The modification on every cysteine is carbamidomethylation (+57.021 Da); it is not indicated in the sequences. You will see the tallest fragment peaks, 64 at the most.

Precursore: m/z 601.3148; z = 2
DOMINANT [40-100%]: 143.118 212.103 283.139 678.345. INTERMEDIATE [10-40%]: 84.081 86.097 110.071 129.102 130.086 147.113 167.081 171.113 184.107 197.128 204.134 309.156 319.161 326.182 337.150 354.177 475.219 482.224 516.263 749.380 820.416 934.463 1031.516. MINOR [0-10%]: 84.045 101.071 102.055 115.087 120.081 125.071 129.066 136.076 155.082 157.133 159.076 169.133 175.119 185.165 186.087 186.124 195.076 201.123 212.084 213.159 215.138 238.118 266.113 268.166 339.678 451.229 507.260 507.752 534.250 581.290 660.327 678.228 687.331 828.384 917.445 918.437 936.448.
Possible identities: {"AVPNAAPVYDGK": "confident, 99%"}
Mods: none; Theoretical neutral mass: 1200.6139 Da; Mass error: +1.0 ppm; Matched intensity: 76%; Bond coverage: 10 of 11; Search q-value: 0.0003; Stretches of unproven order: A1-V2
Fragment ions: 147.113 y1, 204.134 y2, 319.161 y3, 482.224 y4, 581.290 y5, 678.345 y6, 339.678 y6^2, 749.380 y7, 820.416 y8, 934.463 y9, 1031.516 y10, 516.263 y10^2, 171.113 b2, 268.166 b3, 129.102 y1-H2O, 130.086 y1-NH3, 186.124 y2-H2O, 507.752 y10-NH3^2, 507.260 b6-NH3, 143.118 a2, 169.133 internal VP-CO, 184.107 internal PN-CO, 186.087 internal NA, 197.128 internal VP, 212.103 internal PN, 283.139 internal PNA, 354.177 internal PNAA, 451.229 internal PNAAP, 475.219 internal PVYD, 84.081 imm. K-NH3, 136.076 imm. Y

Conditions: The sample: organism: marine phytoplankton community (marine metagenome); material: seawater particulate biomass on GFF filter; setting: coastal Antarctic surface ocean, shipboard incubation. The proteins underwent trypsin digestion. Spectra from Orbitrap Fusion.